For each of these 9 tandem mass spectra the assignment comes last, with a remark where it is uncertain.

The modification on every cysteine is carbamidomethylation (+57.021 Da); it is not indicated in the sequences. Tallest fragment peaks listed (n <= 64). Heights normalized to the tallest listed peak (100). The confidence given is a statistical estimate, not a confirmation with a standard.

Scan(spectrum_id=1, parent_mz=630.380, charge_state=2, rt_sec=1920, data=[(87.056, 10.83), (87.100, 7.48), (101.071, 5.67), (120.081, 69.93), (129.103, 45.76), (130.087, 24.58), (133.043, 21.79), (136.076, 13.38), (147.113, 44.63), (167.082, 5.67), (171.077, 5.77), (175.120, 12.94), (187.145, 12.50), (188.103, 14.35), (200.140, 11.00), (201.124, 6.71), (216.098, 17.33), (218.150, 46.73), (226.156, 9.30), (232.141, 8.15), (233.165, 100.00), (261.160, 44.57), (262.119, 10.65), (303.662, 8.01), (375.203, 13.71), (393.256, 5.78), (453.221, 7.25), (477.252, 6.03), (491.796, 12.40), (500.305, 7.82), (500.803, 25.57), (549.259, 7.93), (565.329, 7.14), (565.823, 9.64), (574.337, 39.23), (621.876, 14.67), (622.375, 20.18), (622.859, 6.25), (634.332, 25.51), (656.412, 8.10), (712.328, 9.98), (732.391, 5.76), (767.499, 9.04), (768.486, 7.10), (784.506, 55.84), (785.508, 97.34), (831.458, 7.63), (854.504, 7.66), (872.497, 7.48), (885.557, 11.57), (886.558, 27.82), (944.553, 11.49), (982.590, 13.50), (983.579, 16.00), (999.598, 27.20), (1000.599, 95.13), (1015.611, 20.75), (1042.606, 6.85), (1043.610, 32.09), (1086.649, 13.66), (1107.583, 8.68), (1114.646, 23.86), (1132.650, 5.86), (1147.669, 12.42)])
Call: LFNTPTRLVAK, near certain
Observed mass: 1258.745 Da; Order not fixed by the main ion series: L1-F2, P5-V9
Fragment annotation: 87.056 (Imm-N), 120.081 (Imm-F), 129.103 (y1-18), 130.087 (y1-17), 147.113 (y1), 200.140 (y2-18), 201.124 (y2-17), 218.150 (y2), 233.165 (a2), 261.160 (b2), 375.203 (b3), 500.305 (y9(2+)), 784.506 (y7), 885.557 (y8), 999.598 (y9), 1042.606 (b9)

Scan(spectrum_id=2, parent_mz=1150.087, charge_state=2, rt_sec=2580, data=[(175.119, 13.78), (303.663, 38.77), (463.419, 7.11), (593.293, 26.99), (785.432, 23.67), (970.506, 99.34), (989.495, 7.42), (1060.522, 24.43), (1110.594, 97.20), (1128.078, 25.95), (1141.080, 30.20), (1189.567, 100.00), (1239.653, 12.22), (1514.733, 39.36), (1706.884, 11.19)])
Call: IMDVLGRPIDEAGPIESETTR, very likely
Observed mass: 2298.159 Da; Order not fixed by the main ion series: I1-D3, V4-R7, P8-D10, G13-E16, S17-T20
Fragment annotation: 175.119 (y1), 593.293 (y5), 785.432 (b7), 970.506 (y18(2+)), 989.495 (y9), 1060.522 (y10), 1110.594 (b10), 1141.080 (parent-18(2+)), 1189.567 (y11), 1239.653 (b11), 1514.733 (y14), 1706.884 (b16)

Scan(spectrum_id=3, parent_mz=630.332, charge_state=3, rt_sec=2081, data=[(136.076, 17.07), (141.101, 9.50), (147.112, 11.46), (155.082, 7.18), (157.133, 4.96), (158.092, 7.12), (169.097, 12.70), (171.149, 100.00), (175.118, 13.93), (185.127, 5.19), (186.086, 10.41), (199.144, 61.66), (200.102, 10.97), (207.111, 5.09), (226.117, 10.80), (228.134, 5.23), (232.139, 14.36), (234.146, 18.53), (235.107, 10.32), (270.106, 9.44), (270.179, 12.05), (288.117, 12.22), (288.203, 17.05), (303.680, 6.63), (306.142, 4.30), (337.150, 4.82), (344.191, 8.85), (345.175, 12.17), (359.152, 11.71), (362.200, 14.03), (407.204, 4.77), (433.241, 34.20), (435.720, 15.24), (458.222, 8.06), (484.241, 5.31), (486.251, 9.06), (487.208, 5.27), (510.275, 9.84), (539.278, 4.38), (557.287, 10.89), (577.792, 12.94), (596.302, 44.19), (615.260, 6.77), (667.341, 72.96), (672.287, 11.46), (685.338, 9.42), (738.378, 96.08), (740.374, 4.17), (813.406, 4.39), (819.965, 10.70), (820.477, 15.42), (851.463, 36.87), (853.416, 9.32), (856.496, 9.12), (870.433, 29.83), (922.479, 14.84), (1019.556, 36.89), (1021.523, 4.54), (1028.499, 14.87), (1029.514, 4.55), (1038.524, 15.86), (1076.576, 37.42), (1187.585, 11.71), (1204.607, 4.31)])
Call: VVATDAQQGPALAAYAQSK, near certain
Observed mass: 1887.974 Da; Order not fixed by the main ion series: T4-D5, P10-A11
Fragment annotation: 136.076 (Imm-Y), 141.101 (PA-28 internal), 147.112 (y1), 155.082 (GP internal), 157.133 (AL-28 internal), 158.092 (QG-28 internal), 169.097 (PA internal), 171.149 (a2), 185.127 (AL internal), 186.086 (QG internal), 199.144 (b2), 200.102 (AQ internal), 207.111 (AY-28 internal), 226.117 (GPA internal), 234.146 (y2), 235.107 (AY internal), 270.106 (ATD-18 internal), 270.179 (b3), 288.117 (ATD internal), 344.191 (y3-18), 345.175 (y3-17), 362.200 (y3), 433.241 (y4), 486.251 (b5), 510.275 (y10(2+)), 539.278 (b6-18), 557.287 (b6), 596.302 (y5), 667.341 (y6), 738.378 (y7), 813.406 (b8), 851.463 (y8), 853.416 (b9-17), 870.433 (b9), 1019.556 (y10), 1038.524 (b11), 1076.576 (y11), 1187.585 (y12-17)

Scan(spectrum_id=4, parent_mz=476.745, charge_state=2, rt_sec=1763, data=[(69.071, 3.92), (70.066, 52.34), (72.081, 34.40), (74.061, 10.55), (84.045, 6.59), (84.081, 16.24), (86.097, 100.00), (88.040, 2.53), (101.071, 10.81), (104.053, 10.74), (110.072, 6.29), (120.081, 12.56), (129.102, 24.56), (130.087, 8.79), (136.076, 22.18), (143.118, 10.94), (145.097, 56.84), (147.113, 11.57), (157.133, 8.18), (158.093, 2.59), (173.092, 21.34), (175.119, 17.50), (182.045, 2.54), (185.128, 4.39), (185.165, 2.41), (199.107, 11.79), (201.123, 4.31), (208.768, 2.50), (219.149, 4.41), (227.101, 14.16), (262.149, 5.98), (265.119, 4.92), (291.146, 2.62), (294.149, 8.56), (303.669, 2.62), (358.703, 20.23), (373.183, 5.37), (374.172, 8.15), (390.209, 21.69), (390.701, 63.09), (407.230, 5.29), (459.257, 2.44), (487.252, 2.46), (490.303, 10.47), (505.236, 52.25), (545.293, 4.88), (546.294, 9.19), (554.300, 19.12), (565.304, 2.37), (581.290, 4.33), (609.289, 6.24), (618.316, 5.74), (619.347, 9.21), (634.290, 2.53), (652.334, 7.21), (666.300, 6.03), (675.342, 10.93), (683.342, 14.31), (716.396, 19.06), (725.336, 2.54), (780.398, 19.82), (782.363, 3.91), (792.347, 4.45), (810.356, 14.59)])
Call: TAPEFLM(+15.99)K, near certain
Observed mass: 951.475 Da; Order not fixed by the main ion series: T1-A2
Fragment annotation: 70.066 (Imm-P), 74.061 (a1), 84.045 (Imm-E-18), 84.081 (Imm-K-17), 86.097 (Imm-L/I), 104.053 (Imm-M), 120.081 (Imm-F), 129.102 (y1-18), 130.087 (y1-17), 145.097 (a2), 147.113 (y1), 173.092 (b2), 199.107 (PE-28 internal), 227.101 (PE internal), 294.149 (y2), 358.703 (y6-64(2+)), 374.172 (PEF internal), 390.209 (y3-17), 390.701 (y6(2+)), 407.230 (y3), 487.252 (PEFL internal), 490.303 (y4-64), 554.300 (y4), 619.347 (y5-64), 634.290 (PEFLM(+15.99) internal), 683.342 (y5), 716.396 (y6-64), 780.398 (y6)
Likely co-fragmented peptide: SRFSMGSGIDQSR (3+, m/z 476.56): 175.119 (y1), 262.149 (y2), 505.236 (y4), 618.316 (y5), 666.300 (b6), 675.342 (y6), 810.356 (b8)

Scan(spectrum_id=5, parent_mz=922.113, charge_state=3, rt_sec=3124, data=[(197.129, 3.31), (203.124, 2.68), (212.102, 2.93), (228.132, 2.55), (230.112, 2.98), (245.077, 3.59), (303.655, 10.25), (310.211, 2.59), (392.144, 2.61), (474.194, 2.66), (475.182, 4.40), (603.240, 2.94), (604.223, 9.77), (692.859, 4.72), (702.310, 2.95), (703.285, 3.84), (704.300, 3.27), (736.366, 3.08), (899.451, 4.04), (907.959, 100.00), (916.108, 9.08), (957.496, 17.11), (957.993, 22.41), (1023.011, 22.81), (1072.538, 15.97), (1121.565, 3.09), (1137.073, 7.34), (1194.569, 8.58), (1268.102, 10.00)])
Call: QTFDEVMVPVFSPAPFVPDRGEGSR, very likely
Observed mass: 2763.317 Da; Order not fixed by the main ion series: Q1-T2, P9-F11, P13-R25
Fragment annotation: 197.129 (VP internal), 212.102 (b2-18), 230.112 (b2), 245.077 (DE internal), 392.144 (FDE internal), 474.194 (b4-18), 475.182 (b4-17), 603.240 (b5-18), 604.223 (b5-17), 692.859 (y13(2+)), 702.310 (b6-18), 703.285 (b6-17), 736.366 (y14(2+)), 899.451 (y17-17(2+)), 907.959 (y17(2+)), 916.108 (parent-18(3+)), 957.496 (y18(2+)), 957.993 (y18(2+) iso1), 1023.011 (y19(2+)), 1072.538 (y20(2+)), 1121.565 (b20-18(2+)), 1137.073 (y21(2+)), 1194.569 (y22(2+)), 1268.102 (y23(2+))

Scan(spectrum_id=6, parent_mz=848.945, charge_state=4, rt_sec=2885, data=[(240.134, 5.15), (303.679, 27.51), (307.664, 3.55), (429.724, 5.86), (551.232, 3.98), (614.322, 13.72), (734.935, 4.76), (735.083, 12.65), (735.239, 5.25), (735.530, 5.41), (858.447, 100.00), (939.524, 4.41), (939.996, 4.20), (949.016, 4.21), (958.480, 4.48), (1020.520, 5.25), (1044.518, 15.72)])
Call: AAPATTASTASVAPASGVKTALNPAAAWPFPTGSRP, toss-up
Observed mass: 3391.751 Da
Fragment annotation: 240.134 (b3), 307.664 (y6(2+)), 429.724 (y8(2+)), 614.322 (y6), 858.447 (y8), 1044.518 (y9)

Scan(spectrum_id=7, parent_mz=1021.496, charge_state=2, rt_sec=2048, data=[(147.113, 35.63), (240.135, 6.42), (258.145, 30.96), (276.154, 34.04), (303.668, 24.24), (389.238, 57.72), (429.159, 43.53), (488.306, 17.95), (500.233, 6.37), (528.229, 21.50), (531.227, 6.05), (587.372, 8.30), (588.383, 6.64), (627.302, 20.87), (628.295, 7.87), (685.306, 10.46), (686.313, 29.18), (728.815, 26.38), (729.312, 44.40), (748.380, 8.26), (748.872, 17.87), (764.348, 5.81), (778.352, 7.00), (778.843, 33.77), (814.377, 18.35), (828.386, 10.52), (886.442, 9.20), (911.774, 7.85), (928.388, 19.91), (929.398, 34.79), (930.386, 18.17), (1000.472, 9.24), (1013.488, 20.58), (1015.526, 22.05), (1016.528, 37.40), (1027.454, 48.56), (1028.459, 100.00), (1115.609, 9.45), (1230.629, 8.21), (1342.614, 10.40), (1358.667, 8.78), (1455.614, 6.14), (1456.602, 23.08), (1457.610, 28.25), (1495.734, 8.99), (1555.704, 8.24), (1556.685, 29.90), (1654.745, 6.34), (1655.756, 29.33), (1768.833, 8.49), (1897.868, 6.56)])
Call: TGNAGFHQDVPTDDVVIEK, very likely
Observed mass: 2040.977 Da; Order not fixed by the main ion series: T1-H7, Q8-D9, P11-D14
Fragment annotation: 147.113 (y1), 258.145 (y2-18), 276.154 (y2), 389.238 (y3), 429.159 (PTDD internal), 488.306 (y4), 528.229 (PTDDV internal), 587.372 (y5), 685.306 (b7), 928.388 (b9), 1015.526 (y9), 1027.454 (b10), 1455.614 (b14)

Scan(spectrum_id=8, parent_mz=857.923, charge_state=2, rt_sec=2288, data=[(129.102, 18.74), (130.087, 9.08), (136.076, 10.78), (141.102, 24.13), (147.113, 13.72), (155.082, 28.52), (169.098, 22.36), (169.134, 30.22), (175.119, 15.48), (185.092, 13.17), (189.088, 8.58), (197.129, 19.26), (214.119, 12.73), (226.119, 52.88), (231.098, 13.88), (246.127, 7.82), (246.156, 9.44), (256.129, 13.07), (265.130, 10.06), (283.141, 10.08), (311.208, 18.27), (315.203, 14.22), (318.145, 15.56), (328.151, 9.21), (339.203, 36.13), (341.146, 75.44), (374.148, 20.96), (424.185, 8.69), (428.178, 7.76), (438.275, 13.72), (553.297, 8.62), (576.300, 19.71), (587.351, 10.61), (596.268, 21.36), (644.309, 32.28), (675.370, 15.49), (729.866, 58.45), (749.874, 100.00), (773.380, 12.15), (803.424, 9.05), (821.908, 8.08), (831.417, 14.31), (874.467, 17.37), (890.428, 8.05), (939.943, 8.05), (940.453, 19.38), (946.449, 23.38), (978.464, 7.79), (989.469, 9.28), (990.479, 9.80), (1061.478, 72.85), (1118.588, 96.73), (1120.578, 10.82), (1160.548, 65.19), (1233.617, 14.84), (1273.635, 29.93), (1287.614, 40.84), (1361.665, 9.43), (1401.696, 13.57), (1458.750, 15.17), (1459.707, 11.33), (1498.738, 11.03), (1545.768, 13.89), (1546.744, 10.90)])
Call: SEPGALVDDEDEVIAR, very likely
Observed mass: 1713.831 Da; Order not fixed by the main ion series: S1-E2, G4-A5, E10-D11, E12-I14
Fragment annotation: 175.119 (y1), 189.088 (a2), 226.119 (PGA internal), 246.156 (y2), 339.203 (PGAL internal), 424.185 (b5-18), 438.275 (PGALV internal), 553.297 (PGALVD internal), 587.351 (y5), 749.874 (y14(2+)), 831.417 (y7), 946.449 (y8), 1061.478 (y9), 1160.548 (y10), 1273.635 (y11), 1401.696 (y13), 1498.738 (y14)

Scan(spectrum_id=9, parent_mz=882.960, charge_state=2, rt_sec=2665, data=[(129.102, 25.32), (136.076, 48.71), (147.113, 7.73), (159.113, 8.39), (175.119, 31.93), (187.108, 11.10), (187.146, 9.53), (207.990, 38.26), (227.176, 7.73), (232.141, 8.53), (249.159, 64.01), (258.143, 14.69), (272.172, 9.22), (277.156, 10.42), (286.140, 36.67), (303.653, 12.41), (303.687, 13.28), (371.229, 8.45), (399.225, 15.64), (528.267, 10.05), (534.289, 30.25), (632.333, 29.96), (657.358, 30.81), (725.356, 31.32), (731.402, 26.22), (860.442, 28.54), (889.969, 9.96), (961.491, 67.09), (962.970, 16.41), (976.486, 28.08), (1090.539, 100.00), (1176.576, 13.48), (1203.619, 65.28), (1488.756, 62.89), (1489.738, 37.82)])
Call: IYDGLLETEVTEVQR, near certain
Observed mass: 1763.905 Da; Order not fixed by the main ion series: I1-Y2, D3-L5, T11-Q14
Fragment annotation: 136.076 (Imm-Y), 175.119 (y1), 227.176 (LL internal), 249.159 (a2), 277.156 (b2), 286.140 (DGL internal), 399.225 (DGLL internal), 632.333 (y5), 657.358 (b6-18), 731.402 (y6), 860.442 (y7), 961.491 (y8), 1090.539 (y9), 1203.619 (y10), 1488.756 (y13)

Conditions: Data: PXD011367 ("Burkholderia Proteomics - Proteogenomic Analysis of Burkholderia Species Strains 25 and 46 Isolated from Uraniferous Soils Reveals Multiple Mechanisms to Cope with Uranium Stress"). In terms of species, the sample is from Burkholderia sp. H5.7(2011). The sample: strain: SRS-46; genome: SAMN08567954; material: cells; treatment: uranyl nitrate; dose: 1000 µM uranium; time: 1 day; medium: 4 M medium with 0.04% yeast extract. The protease used was trypsin. Instrument: Q Exactive.